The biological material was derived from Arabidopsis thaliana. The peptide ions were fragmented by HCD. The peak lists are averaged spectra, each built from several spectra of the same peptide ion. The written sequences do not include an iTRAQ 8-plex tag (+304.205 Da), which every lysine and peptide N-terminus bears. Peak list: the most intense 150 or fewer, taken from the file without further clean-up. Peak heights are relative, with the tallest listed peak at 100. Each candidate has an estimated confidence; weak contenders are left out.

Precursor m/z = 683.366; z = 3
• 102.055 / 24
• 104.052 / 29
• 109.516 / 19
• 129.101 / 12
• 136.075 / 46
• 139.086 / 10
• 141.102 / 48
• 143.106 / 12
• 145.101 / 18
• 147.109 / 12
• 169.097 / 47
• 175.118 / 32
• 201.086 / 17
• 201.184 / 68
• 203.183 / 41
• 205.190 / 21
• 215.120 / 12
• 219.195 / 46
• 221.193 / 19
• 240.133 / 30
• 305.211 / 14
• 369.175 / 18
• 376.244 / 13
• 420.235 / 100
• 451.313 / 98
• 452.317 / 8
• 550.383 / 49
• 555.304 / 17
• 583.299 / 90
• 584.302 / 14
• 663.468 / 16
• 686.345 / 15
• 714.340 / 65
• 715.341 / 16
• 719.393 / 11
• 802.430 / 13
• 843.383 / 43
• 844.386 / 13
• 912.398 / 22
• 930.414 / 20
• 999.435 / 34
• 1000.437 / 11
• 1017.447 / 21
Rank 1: DYMESSPAAELVK (99%)
Mods: only the fixed ones
Molecular formula: C76[13C]14H146N20[15N]2O29S
Calculated mass: 2047.0757 Da
Explained intensity: 72%
Taxon: Arabidopsis thaliana
Assigned peaks:
ion	m/z
E immonium	102.06
M immonium	104.05
Y immonium	136.08
internal PA-CO	141.10
internal PA	169.10
internal AE	201.09
internal PAA	240.13
whole tag	305.21
internal PAAE	369.18
b1	420.24
y1	451.31
y1 13C	452.32
y2	550.38
a2	555.30
b2	583.30
b2 13C	584.30
y3	663.47
a3	686.35
b3	714.34
b3 13C	715.34
b4	843.38
b4 13C	844.39
b5-H2O	912.40
b5	930.41
b6-H2O	999.44
b6-H2O 13C	1000.44
b6	1017.45